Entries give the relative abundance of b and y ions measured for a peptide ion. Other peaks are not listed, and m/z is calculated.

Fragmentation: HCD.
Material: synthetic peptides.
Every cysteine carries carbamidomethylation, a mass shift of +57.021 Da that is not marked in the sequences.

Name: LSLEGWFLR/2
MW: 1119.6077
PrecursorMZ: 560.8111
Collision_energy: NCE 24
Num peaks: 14
175.1190 70 y(1)
201.1234 450 b(2)
288.2030 90 y(2)
314.2074 70 b(3)
435.2714 180 y(3)
443.2500 160 b(4)
460.7531 390 y(7)++
504.2691 80 y(8)++
621.3508 150 y(4)
678.3722 999 y(5)
686.3508 20 b(6)
807.4148 839 y(6)
920.4988 689 y(7)
1007.5309 480 y(8)

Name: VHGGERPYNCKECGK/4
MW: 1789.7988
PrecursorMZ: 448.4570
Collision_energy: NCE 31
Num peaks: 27
147.1128 110 y(1)
204.1343 110 y(2)
237.1346 509 b(2)
294.1561 20 b(3)
311.1549 20 y(5)++
318.6642 30 b(6)++
364.1649 200 y(3)
367.1906 10 b(7)++
385.8356 20 y(9)+++
391.1702 90 y(6)++
437.8693 60 y(10)+++
476.5544 10 b(12)+++
480.2201 20 b(5)
493.2075 360 y(4)
499.8906 70 y(12)+++
505.7438 70 b(9)++
518.8978 999 y(13)+++
548.9050 50 b(14)+++
564.5841 709 y(14)+++
578.2497 100 y(9)++
585.7591 30 b(10)++
621.3025 100 y(5)
656.3003 40 y(10)++
720.8215 30 y(11)++
749.3323 30 y(12)++
777.8430 100 y(13)++
781.3331 60 y(6)

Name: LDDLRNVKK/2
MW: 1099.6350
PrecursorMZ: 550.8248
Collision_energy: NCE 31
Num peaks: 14
147.1128 946 y(1)
229.1183 105 b(2)
275.2078 263 y(2)
344.1452 105 b(3)
379.2558 315 y(6)++
436.7693 631 y(7)++
477.7720 158 b(8)++
494.2827 105 y(8)++
613.3304 53 b(5)
757.5043 53 y(6)
826.4418 579 b(7)
872.5312 105 y(7)
954.5367 999 b(8)
987.5582 105 y(8)

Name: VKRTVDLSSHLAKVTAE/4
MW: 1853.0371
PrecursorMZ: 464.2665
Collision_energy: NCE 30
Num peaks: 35
148.0604 999 y(1)
219.0975 280 y(2)
292.6976 60 b(5)++
320.1452 50 y(3)
350.2110 180 b(6)++
366.2185 370 y(7)++
375.2121 200 b(10)+++
406.7531 60 b(7)++
412.9068 70 b(11)+++
434.7480 120 y(8)++
450.2691 80 b(8)++
478.2640 50 y(9)++
479.2842 100 b(13)+++
485.3195 110 b(4)
493.7851 100 b(9)++
512.3070 80 b(14)+++
521.7800 160 y(10)++
542.9651 260 y(15)+++
545.9896 90 b(15)+++
547.3086 180 y(5)
562.3146 529 b(10)++
569.6686 110 b(16)+++
578.3220 160 y(11)++
584.3879 110 b(5)
585.6635 749 y(16)+++
618.3457 460 y(6)
618.8566 150 b(11)++
635.8355 150 y(12)++
654.3751 250 b(12)++
699.4148 130 b(6)
718.4226 200 b(13)++
731.4298 200 y(7)
767.9568 60 b(14)++
899.5309 40 b(8)
986.5629 60 b(9)

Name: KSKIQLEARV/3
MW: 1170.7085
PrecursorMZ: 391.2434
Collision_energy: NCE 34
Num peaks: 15
118.0863 89 y(1)
216.1343 641 b(2)
229.1603 30 b(4)++
274.1874 60 y(2)
293.1896 30 b(5)++
294.1792 45 y(5)++
344.2292 45 b(3)
345.2245 731 y(3)
449.7715 15 b(8)++
474.2671 999 y(4)
478.7980 134 y(8)++
522.3140 358 y(9)++
587.3511 880 y(5)
715.4097 686 y(6)
828.4938 656 y(7)

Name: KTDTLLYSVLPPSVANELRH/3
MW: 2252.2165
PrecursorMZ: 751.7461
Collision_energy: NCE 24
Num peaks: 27
156.0768 50 y(1)
230.1499 20 b(2)
425.2619 10 y(3)
461.7477 20 b(8)++
511.2819 30 b(9)++
511.7725 20 y(9)++
559.3086 20 b(5)
560.2989 999 y(10)++
567.8239 40 b(10)++
616.3503 20 b(11)++
616.8409 70 y(11)++
668.3475 20 y(5)
672.3926 30 b(6)
709.8912 20 y(13)++
739.3846 40 y(6)
791.4229 30 y(14)++
835.4560 30 b(7)
838.4530 20 y(7)
847.9648 10 y(15)++
922.4880 40 b(8)
925.4850 10 y(8)
1021.5565 140 b(9)
1022.5378 160 y(9)
1049.5808 20 b(19)++
1063.0680 20 y(19)++
1119.5906 240 y(10)
1134.6405 210 b(10)

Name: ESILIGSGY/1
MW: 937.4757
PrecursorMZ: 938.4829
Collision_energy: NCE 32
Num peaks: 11
182.0812 60 y(1)
217.0819 130 b(2)
239.1026 110 y(2)
326.1347 90 y(3)
330.1660 999 b(3)
383.1561 90 y(4)
443.2500 619 b(4)
496.2402 190 y(5)
556.3341 50 b(5)
609.3243 60 y(6)
613.3555 10 b(6)

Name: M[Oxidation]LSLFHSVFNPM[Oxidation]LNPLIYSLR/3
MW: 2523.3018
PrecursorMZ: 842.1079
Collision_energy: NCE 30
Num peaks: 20
175.1190 90 y(1)
261.1267 120 b(2)
288.2030 30 y(2)
375.2350 50 y(3)
431.2633 40 y(7)++
538.2984 220 y(4)
596.7946 170 b(10)++
645.3210 140 b(11)++
651.3824 140 y(5)
666.8708 240 y(11)++
718.8387 30 b(12)++
745.3702 40 b(6)
764.4665 40 y(6)
832.4022 70 b(7)
861.5193 999 y(7)
931.4706 120 b(8)
975.5622 390 y(8)
1078.5391 140 b(9)
1088.6462 290 y(9)
1192.5819 350 b(10)

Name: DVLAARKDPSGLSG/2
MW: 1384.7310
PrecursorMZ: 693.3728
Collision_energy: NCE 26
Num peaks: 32
163.0713 140 y(2)
215.1026 509 b(2)
276.1554 30 y(3)
328.1867 360 b(3)
333.1768 20 y(4)
399.2238 140 b(4)
420.2089 20 y(5)
435.2456 30 b(8)++
470.2609 10 b(5)
483.7720 20 b(9)++
494.2645 30 y(10)++
517.2617 749 y(6)
527.2880 120 b(10)++
529.7831 150 y(11)++
555.7988 90 b(11)++
586.3251 460 y(12)++
612.3408 999 b(12)++
626.3621 100 b(6)
632.2886 100 y(7)
635.8593 490 y(13)++
655.8568 609 b(13)++
754.4570 210 b(7)
760.3835 60 y(8)
869.4839 819 b(8)
916.4847 60 y(9)
966.5367 30 b(9)
987.5218 130 y(10)
1053.5687 60 b(10)
1058.5588 210 y(11)
1110.5902 60 b(11)
1171.6429 110 y(12)
1223.6743 40 b(12)

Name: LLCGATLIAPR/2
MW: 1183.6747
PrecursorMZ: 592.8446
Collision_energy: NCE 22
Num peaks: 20
175.1190 20 y(1)
227.1754 350 b(2)
272.1717 160 y(2)
343.2088 330 y(3)
387.2061 260 b(3)
444.2275 30 b(4)
456.2929 180 y(4)
479.7606 999 y(9)++
515.2646 100 b(5)
536.3026 170 y(10)++
569.3770 140 y(5)
616.3123 70 b(6)
670.4246 240 y(6)
729.3964 90 b(7)
741.4617 70 y(7)
798.4832 430 y(8)
842.4804 100 b(8)
913.5176 40 b(9)
958.5139 589 y(9)
1071.5979 20 y(10)

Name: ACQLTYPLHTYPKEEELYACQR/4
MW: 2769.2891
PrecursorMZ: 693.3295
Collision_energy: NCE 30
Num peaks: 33
175.1190 69 y(1)
232.0750 999 b(2)
303.1775 28 y(2)
349.1580 55 y(5)++
360.1336 361 b(3)
463.2082 222 y(3)
473.2177 97 b(4)
534.2453 597 y(4)
568.2801 14 b(14)+++
574.2654 14 b(5)
608.6176 125 y(14)+++
663.3113 28 y(10)++
678.6631 638 y(16)+++
697.3086 902 y(5)
711.8377 375 y(11)++
733.0176 458 y(17)+++
766.7002 389 y(18)+++
787.3952 28 b(13)++
793.3694 208 y(12)++
804.3948 486 y(19)+++
810.3927 389 y(6)
843.8932 250 y(13)++
847.0811 153 y(20)+++
912.4227 361 y(14)++
939.4353 264 y(7)
968.9647 69 y(15)++
1017.4911 999 y(16)++
1068.4779 180 y(8)
1099.0228 250 y(17)++
1149.5466 430 y(18)++
1197.5205 139 y(9)
1206.0886 28 y(19)++
1422.6682 139 y(11)

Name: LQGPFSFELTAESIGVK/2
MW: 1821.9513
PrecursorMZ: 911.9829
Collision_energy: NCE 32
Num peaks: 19
147.1128 190 y(1)
242.1499 549 b(2)
246.1812 130 y(2)
299.1714 180 b(3)
303.2027 480 y(3)
416.2867 220 y(4)
503.3188 410 y(5)
632.3614 260 y(6)
703.3985 490 y(7)
762.9009 100 y(14)++
791.4116 70 y(15)++
804.4462 859 y(8)
917.5302 799 y(9)
1046.5729 939 y(10)
1193.6412 909 y(11)
1280.6732 999 y(12)
1427.7417 200 y(13)
1524.7944 170 y(14)
1581.8159 629 y(15)

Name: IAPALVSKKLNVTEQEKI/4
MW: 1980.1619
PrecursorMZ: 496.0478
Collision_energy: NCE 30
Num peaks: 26
132.1019 60 y(1)
185.1284 320 b(2)
260.1969 100 y(2)
282.1812 190 b(3)
353.2183 30 b(4)
374.1978 10 y(6)++
389.2395 30 y(3)
466.3024 20 b(5)
505.9629 20 y(13)+++
517.2980 50 y(4)
543.6576 50 y(14)+++
567.3366 60 y(15)+++
599.6875 999 y(16)+++
601.3430 30 y(10)++
617.3630 20 b(17)+++
623.3666 250 y(17)+++
646.3406 80 y(5)
665.3904 30 y(11)++
708.9065 150 y(12)++
747.3883 100 y(6)
758.4407 170 y(13)++
814.9827 180 y(14)++
846.4567 20 y(7)
850.5013 160 y(15)++
960.4996 30 y(8)
1073.5837 20 y(9)

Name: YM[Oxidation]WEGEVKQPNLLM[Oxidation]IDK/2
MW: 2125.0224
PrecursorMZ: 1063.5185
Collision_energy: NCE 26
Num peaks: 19
262.1397 91 y(2)
311.1060 272 b(2)
375.2238 272 y(3)
497.1853 91 b(3)
522.2592 272 y(4)
626.2279 182 b(4)
635.3433 91 y(5)
812.2920 91 b(6)
908.4691 636 y(15)++
911.3604 363 b(7)
959.5230 999 y(8)
990.4657 454 b(16)++
1039.4553 91 b(8)
1087.5817 363 y(9)
1167.5139 636 b(9)
1215.6765 363 y(10)
1314.7450 182 y(11)
1500.8091 91 y(13)
1604.7777 91 b(13)